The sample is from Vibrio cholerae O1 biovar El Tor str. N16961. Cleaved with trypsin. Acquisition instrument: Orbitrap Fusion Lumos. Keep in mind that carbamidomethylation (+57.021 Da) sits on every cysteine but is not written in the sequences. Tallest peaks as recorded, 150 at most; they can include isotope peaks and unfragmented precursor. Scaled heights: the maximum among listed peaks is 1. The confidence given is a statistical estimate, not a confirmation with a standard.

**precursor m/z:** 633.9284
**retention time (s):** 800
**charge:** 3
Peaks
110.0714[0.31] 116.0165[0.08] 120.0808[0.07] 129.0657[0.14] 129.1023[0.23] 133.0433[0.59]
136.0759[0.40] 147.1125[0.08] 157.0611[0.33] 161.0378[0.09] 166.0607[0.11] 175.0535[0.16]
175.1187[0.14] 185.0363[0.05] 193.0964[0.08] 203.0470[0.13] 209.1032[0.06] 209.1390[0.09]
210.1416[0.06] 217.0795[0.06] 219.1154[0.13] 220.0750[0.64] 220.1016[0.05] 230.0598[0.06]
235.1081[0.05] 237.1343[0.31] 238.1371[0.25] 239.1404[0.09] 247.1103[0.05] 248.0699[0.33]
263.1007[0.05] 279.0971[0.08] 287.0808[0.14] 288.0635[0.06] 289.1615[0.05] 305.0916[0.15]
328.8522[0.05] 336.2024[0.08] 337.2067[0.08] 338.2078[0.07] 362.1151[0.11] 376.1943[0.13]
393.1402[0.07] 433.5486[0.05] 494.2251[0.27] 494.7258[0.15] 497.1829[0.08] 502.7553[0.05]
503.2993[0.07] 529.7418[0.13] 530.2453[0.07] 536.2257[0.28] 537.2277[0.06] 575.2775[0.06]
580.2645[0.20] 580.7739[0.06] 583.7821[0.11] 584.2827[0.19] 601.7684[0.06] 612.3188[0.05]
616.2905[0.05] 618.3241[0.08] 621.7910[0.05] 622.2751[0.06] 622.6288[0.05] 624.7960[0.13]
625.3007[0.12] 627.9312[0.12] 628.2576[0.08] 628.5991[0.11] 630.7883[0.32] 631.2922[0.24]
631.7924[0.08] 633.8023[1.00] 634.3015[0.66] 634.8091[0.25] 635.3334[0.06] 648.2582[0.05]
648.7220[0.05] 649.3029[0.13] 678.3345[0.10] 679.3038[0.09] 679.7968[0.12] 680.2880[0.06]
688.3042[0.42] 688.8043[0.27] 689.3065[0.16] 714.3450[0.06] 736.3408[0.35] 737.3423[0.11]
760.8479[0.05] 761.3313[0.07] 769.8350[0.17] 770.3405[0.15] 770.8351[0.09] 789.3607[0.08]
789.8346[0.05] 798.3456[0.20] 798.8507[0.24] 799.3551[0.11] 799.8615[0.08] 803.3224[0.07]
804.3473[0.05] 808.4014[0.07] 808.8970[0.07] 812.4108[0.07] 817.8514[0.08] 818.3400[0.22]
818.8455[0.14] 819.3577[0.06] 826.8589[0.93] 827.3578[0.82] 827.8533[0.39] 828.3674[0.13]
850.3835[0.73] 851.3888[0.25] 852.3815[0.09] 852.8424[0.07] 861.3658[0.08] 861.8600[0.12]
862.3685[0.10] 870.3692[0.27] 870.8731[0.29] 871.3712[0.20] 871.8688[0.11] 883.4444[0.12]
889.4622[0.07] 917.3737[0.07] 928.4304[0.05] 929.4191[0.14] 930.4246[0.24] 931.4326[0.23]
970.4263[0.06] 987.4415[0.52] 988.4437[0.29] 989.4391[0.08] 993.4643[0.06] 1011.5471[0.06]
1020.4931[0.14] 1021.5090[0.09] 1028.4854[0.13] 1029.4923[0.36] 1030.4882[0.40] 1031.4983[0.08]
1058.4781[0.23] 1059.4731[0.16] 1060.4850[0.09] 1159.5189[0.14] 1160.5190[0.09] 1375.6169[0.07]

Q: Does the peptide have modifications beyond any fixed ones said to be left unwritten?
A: The answer is no.

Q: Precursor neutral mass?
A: The value is 1898.763 Da, the product of (m/z − 1.00728) and 3.

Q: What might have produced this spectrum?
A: CSGGYDTTAHNSLCSNR (prob. 0.99)

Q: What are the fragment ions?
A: y1 +R 175.1187 | y2 +N 289.1615 | y3 +S 376.1943 | y4 +C 536.2257 | y5 +L 649.3029 | y6 +S 736.3408 | y7 +N 850.3835 | y8 +H 987.4415 | y8 2+ 494.2251 | y9 +A 1058.4781 | y9 2+ 529.7418 | y10 +T 1159.5189 | y10 2+ 580.2645 | y11 2+ +T 630.7883 | y12 2+ +D 688.3042 | y13 2+ +Y 769.8350 | y14 2+ +G 798.3456 | y15 2+ +G 826.8589 | y16 2+ +S 870.3692 | b2 +CS 248.0699 | b3 +G 305.0916 | b4 +G 362.1151 | y11-H2O 2+ 621.7910 | y11-NH3 2+ 622.2751 | y12-H2O 2+ 679.3038 | y12-NH3 2+ 679.7968 | y14-NH3 2+ 789.8346 | y15-H2O 2+ 817.8514 | y15-NH3 2+ 818.3400 | y16-H2O 2+ 861.3658 | y16-NH3 2+ 861.8600 | b2-H2O 230.0598 | b3-H2O 287.0808 | a1 133.0433 | a2 220.0750 | precursor-H2O 3+ 627.9312 | precursor-NH3 3+ 628.2576 | int. AH 209.1032 | int. DT 217.0795 | int. YD 279.0971 | int. GGYD 393.1402 | imm(H) 110.0714 | imm(Y) 136.0759 | y8 2+ M+1 494.7258 | y9 2+ M+1 530.2453 | y4 M+1 537.2277 | y11 2+ M+1 631.2922 | y11 2+ M+2 631.7924 | y12 2+ M+1 688.8043 | y12 2+ M+2 689.3065 | y6 M+1 737.3423 | y13 2+ M+1 770.3405 | y13 2+ M+2 770.8351 | y14 2+ M+1 798.8507 | y14 2+ M+2 799.3551 | y14 2+ M+3 799.8615 | y15-NH3 2+ M+1 818.8455 | y15 2+ M+1 827.3578 | y15 2+ M+2 827.8533 | y7 M+1 851.3888 | y16-NH3 2+ M+1 862.3685 | y16 2+ M+1 870.8731 | y16 2+ M+2 871.3712 | y16 2+ M+3 871.8688 | y8 M+1 988.4437 | y8 M+2 989.4391 | y9 M+1 1059.4731 | y9 M+2 1060.4850 | y10 M+1 1160.5190

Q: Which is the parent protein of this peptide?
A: DUF3466 family protein (VC_1485, Q9KRZ8), residues 495 to 511.